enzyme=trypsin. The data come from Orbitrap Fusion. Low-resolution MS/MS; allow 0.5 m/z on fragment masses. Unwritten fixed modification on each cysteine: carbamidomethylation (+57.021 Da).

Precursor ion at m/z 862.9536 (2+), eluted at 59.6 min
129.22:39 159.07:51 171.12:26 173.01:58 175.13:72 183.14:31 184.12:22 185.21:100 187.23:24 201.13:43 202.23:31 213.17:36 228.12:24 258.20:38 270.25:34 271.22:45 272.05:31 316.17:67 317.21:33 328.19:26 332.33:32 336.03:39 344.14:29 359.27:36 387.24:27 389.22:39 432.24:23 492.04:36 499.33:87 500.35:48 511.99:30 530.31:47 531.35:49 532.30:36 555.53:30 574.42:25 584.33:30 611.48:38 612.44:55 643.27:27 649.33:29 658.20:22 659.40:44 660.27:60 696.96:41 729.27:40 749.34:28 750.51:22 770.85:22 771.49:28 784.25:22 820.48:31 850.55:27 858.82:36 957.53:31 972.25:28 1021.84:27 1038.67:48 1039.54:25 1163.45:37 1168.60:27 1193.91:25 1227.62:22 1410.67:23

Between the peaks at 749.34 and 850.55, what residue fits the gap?
A gap of 101.21 fits threonine (T), residue mass 101.05.

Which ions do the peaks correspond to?
y1	175.13
b2	185.21
y2-H2O	270.25
b3	316.17
y4	499.33
a5	530.31
y10++	584.33
y5	612.44
y11++	649.33
a6	659.40
y6	749.34
y13++	770.85
y7	850.55
y9	1038.67
y9 13C	1039.54

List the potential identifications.
IAMIEESTTHLPNLR (very high, 99%)

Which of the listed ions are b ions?
b2 and b3.

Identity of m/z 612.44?
Peak at m/z 612.44, assigned y5: the last 5 residues (LPNLR), charge 1+.

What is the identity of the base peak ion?
The m/z 185.21 peak is b2, meaning the first 2 residues (IA), charge 1+.

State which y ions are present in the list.
y1, y4, y5, y6, y7, y9, y10, y11 and y13.